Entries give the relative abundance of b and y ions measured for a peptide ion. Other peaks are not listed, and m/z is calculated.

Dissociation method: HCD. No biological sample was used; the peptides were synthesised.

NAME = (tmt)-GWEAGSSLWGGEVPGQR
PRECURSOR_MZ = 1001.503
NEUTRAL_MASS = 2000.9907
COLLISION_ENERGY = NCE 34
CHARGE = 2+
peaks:
{175.119, 380} (y1),
{287.192, 350} (b1),
{303.178, 30} (y2),
{360.199, 40} (y3),
{457.252, 999} (y4),
{473.271, 340} (b2),
{556.320, 609} (y5),
{602.314, 799} (b3),
{673.351, 360} (b4),
{685.363, 40} (y6),
{730.372, 180} (b5),
{742.384, 100} (y7),
{799.406, 370} (y8),
{817.404, 200} (b6),
{858.410, 20} (y16++),
{904.436, 290} (b7),
{985.485, 340} (y9),
{1017.520, 390} (b8),
{1098.569, 110} (y10),
{1185.601, 160} (y11),
{1203.600, 190} (b9),
{1260.621, 70} (b10),
{1272.633, 100} (y12),
{1317.642, 80} (b11),
{1329.655, 290} (y13),
{1400.692, 310} (y14),
{1446.685, 320} (b12),
{1529.734, 120} (y15),
{1545.754, 240} (b13),
{1715.814, 30} (y16),
{1827.886, 30} (b16)

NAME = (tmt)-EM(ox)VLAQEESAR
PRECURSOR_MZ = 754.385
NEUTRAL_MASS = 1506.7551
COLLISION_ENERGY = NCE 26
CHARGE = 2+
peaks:
{175.119, 729} (y1),
{246.156, 120} (y2),
{333.188, 999} (y3),
{359.213, 899} (b1),
{462.231, 939} (y4),
{506.248, 280} (b2),
{591.273, 180} (y5),
{605.317, 400} (b3),
{718.401, 689} (b4),
{719.332, 230} (y6),
{789.438, 549} (b5),
{790.369, 589} (y7),
{903.453, 699} (y8),
{917.496, 300} (b6),
{1002.521, 430} (y9),
{1046.539, 579} (b7),
{1149.557, 460} (y10),
{1175.582, 669} (b8),
{1262.614, 210} (b9),
{1333.651, 250} (b10)

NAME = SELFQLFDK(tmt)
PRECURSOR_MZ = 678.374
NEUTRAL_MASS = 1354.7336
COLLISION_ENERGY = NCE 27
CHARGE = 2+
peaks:
{217.082, 360} (b2),
{330.166, 400} (b3),
{376.276, 509} (y1),
{477.234, 90} (b4),
{491.303, 410} (y2),
{513.795, 20} (y6++),
{605.293, 70} (b5),
{638.371, 999} (y3),
{718.377, 60} (b6),
{751.455, 669} (y4),
{879.514, 370} (y5),
{1026.582, 170} (y6),
{1139.666, 20} (y7)

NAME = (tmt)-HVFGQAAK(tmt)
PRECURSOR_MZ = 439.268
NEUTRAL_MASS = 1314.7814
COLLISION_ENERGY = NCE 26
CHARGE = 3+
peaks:
{224.160, 50} (y2++),
{233.652, 80} (b2++),
{259.679, 30} (y3++),
{307.187, 150} (b3++),
{323.708, 20} (y4++),
{335.697, 160} (b4++),
{367.229, 400} (b1),
{376.276, 589} (y1),
{399.727, 829} (b5++),
{425.753, 20} (y6++),
{435.245, 380} (b6++),
{447.313, 999} (y2),
{466.298, 649} (b2),
{470.764, 20} (b7++),
{518.350, 839} (y3),
{613.366, 260} (b3),
{646.409, 80} (y4),
{670.387, 300} (b4),
{703.430, 210} (y5),
{798.446, 150} (b5),
{869.483, 10} (b6)

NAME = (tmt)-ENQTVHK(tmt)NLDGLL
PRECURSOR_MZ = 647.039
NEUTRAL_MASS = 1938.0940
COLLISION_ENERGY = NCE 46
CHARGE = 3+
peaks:
{132.102, 90} (y1),
{245.186, 40} (y2),
{359.213, 500} (b1),
{469.748, 150} (b6++),
{473.256, 709} (b2),
{601.314, 989} (b3),
{648.377, 40} (b7++),
{669.901, 20} (y10++),
{702.362, 999} (b4),
{705.399, 70} (b8++),
{801.430, 480} (b5),
{819.454, 50} (b10++),
{938.489, 70} (b6),
{1001.619, 30} (y7),
{1138.678, 20} (y8)

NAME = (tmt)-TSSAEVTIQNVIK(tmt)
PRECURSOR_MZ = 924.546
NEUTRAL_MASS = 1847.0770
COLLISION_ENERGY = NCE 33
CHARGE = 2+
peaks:
{331.218, 260} (b1),
{376.276, 999} (y1),
{418.250, 160} (b2),
{489.360, 549} (y2),
{505.282, 180} (b3),
{576.319, 230} (b4),
{588.428, 210} (y3),
{702.471, 290} (y4),
{705.362, 659} (b5),
{804.430, 500} (b6),
{830.530, 350} (y5),
{905.478, 450} (b7),
{943.614, 170} (y6),
{1018.562, 220} (b8),
{1044.661, 330} (y7),
{1143.730, 150} (y8),
{1146.620, 170} (b9),
{1260.663, 170} (b10),
{1272.772, 90} (y9),
{1343.810, 50} (y10),
{1359.732, 150} (b11),
{1430.842, 40} (y11),
{1472.816, 100} (b12),
{1517.874, 60} (y12)

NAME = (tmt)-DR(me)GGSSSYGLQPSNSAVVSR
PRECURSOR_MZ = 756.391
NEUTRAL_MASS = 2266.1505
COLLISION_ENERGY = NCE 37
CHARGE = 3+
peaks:
{175.119, 90} (y1),
{258.161, 10} (b2++),
{262.151, 70} (y2),
{345.197, 40} (b1),
{361.219, 80} (y3),
{402.214, 20} (b6++),
{445.730, 90} (b7++),
{458.746, 100} (y9++),
{460.288, 60} (y4),
{527.262, 120} (b8++),
{531.325, 70} (y5),
{555.773, 679} (b9++),
{612.315, 310} (b10++),
{618.357, 100} (y6),
{676.344, 370} (b11++),
{724.870, 20} (b12++),
{732.400, 120} (y7),
{803.421, 20} (b6),
{819.432, 190} (y8),
{825.408, 10} (b14++),
{868.924, 10} (b15++),
{890.453, 50} (b7),
{904.442, 10} (b16++),
{916.485, 999} (y9),
{953.976, 10} (b17++),
{1044.543, 110} (y10),
{1047.027, 40} (b19++),
{1053.516, 30} (b8),
{1110.538, 190} (b9),
{1157.627, 20} (y11),
{1214.649, 30} (y12),
{1223.622, 120} (b10),
{1351.680, 60} (b11)

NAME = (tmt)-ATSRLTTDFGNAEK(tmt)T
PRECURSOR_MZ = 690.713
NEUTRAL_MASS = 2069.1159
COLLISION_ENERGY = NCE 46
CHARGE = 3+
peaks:
{120.066, 57} (y1),
{301.207, 704} (b1),
{323.198, 511} (b4++),
{402.255, 511} (b2),
{430.264, 45} (b6++),
{477.323, 704} (y2),
{480.787, 91} (b7++),
{489.287, 352} (b3),
{538.301, 999} (b8++),
{606.366, 261} (y3),
{611.835, 45} (b9++),
{640.346, 79} (b10++),
{645.388, 79} (b4),
{677.403, 238} (y4),
{697.367, 318} (b11++),
{732.886, 68} (b12++),
{791.446, 79} (y5),
{797.407, 68} (b13++),
{848.468, 193} (y6),
{960.568, 23} (b7),
{995.536, 125} (y7),
{1075.594, 272} (b8),
{1110.563, 34} (y8),
{1211.611, 34} (y9),
{1279.684, 34} (b10),
{1393.727, 57} (b11)

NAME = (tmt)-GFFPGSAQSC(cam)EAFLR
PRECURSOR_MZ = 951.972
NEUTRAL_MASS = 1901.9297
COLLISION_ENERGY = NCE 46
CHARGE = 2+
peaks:
{175.119, 500} (y1),
{287.192, 999} (b1),
{434.260, 669} (b2),
{435.271, 160} (y3),
{506.309, 180} (y4),
{581.328, 480} (b3),
{635.351, 30} (y5),
{678.381, 20} (b4),
{735.403, 120} (b5),
{822.435, 140} (b6),
{882.414, 50} (y7),
{893.472, 80} (b7),
{1010.472, 20} (y8),
{1021.530, 30} (b8),
{1081.510, 20} (y9),
{1225.563, 20} (y11),
{1322.616, 30} (y12)

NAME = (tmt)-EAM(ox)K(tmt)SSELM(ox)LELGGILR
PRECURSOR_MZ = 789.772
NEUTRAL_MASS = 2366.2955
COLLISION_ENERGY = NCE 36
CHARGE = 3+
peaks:
{175.119, 999} (y1),
{288.203, 105} (y2),
{359.213, 473} (b1),
{401.287, 35} (y3),
{430.250, 210} (b2),
{435.774, 158} (y8++),
{458.309, 123} (y4),
{467.775, 53} (b4++),
{511.291, 88} (b5++),
{515.330, 298} (y5),
{554.807, 105} (b6++),
{577.285, 35} (b3),
{619.329, 473} (b7++),
{628.414, 736} (y6),
{675.871, 315} (b8++),
{717.387, 473} (y13++),
{749.388, 193} (b9++),
{757.457, 508} (y7),
{805.930, 105} (b10++),
{870.541, 438} (y8),
{896.016, 158} (y14++),
{984.015, 140} (b14++),
{1017.576, 123} (y9),
{1021.575, 53} (b5),
{1097.099, 53} (b16++),
{1130.660, 105} (y10),
{1259.703, 70} (y11),
{1346.735, 105} (y12),
{1433.767, 53} (y13)